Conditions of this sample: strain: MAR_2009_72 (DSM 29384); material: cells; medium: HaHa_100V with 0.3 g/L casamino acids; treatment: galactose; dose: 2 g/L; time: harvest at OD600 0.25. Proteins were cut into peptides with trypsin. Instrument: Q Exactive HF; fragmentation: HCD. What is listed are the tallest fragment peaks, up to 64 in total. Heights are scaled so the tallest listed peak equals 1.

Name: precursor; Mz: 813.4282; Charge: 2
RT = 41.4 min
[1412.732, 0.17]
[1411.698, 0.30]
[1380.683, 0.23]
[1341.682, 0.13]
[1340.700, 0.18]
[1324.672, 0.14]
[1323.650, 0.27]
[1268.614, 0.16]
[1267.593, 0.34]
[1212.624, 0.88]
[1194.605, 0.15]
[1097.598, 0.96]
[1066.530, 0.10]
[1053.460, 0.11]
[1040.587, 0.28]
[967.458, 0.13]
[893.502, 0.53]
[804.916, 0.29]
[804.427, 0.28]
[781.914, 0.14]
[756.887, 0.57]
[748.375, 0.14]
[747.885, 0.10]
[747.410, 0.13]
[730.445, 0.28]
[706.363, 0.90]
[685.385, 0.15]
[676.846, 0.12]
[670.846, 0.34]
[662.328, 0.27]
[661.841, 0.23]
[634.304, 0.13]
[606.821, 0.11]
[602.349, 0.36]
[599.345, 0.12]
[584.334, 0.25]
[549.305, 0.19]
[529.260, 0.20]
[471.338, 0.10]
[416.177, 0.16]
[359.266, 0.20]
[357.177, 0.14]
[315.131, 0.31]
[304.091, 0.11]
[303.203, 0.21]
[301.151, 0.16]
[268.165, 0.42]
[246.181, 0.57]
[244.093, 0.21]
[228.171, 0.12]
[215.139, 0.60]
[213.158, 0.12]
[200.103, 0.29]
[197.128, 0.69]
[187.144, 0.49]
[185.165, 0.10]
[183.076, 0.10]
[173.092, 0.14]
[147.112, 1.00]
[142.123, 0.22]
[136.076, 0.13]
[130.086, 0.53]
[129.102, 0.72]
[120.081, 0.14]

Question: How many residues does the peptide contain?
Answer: The peptide has 14 residues.

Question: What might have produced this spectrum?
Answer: LTAQDGFYKNELVK
Estimated confidence: firm

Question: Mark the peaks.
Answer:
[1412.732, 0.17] none
[1411.698, 0.30] none
[1380.683, 0.23] b12
[1341.682, 0.13] none
[1340.700, 0.18] none
[1324.672, 0.14] none
[1323.650, 0.27] y11-17
[1268.614, 0.16] none
[1267.593, 0.34] b11
[1212.624, 0.88] y10
[1194.605, 0.15] y10-18
[1097.598, 0.96] y9
[1066.530, 0.10] none
[1053.460, 0.11] none
[1040.587, 0.28] y8
[967.458, 0.13] none
[893.502, 0.53] y7
[804.916, 0.29] parent-17(2+)
[804.427, 0.28] parent-18(2+)
[781.914, 0.14] none
[756.887, 0.57] y13(2+)
[748.375, 0.14] y13-17(2+)
[747.885, 0.10] y13-18(2+)
[747.410, 0.13] none
[730.445, 0.28] y6
[706.363, 0.90] y12(2+)
[685.385, 0.15] none
[676.846, 0.12] none
[670.846, 0.34] y11(2+)
[662.328, 0.27] y11-17(2+)
[661.841, 0.23] y11-18(2+)
[634.304, 0.13] b11(2+)
[606.821, 0.11] y10(2+)
[602.349, 0.36] y5
[599.345, 0.12] none
[584.334, 0.25] y5-18
[549.305, 0.19] y9(2+)
[529.260, 0.20] b5
[471.338, 0.10] none
[416.177, 0.16] int. TAQD
[359.266, 0.20] y3
[357.177, 0.14] int. NEL
[315.131, 0.31] int. AQD
[304.091, 0.11] none
[303.203, 0.21] none
[301.151, 0.16] int. TAQ
[268.165, 0.42] b3-18
[246.181, 0.57] y2
[244.093, 0.21] int. QD
[228.171, 0.12] y2-18
[215.139, 0.60] b2
[213.158, 0.12] int. LV
[200.103, 0.29] int. AQ
[197.128, 0.69] b2-18
[187.144, 0.49] a2
[185.165, 0.10] int. LV-28
[183.076, 0.10] none
[173.092, 0.14] int. TA
[147.112, 1.00] y1
[142.123, 0.22] none
[136.076, 0.13] imm Y
[130.086, 0.53] y1-17
[129.102, 0.72] y1-18
[120.081, 0.14] imm F

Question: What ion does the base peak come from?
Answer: mz=147.112; ion=y1; description=the last residue (K), charge 1+

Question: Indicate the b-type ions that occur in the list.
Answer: b2, b5, b11 and b12.

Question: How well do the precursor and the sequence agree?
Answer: The theoretical value, m/z 813.4303, yields a relative error of -2.6 ppm.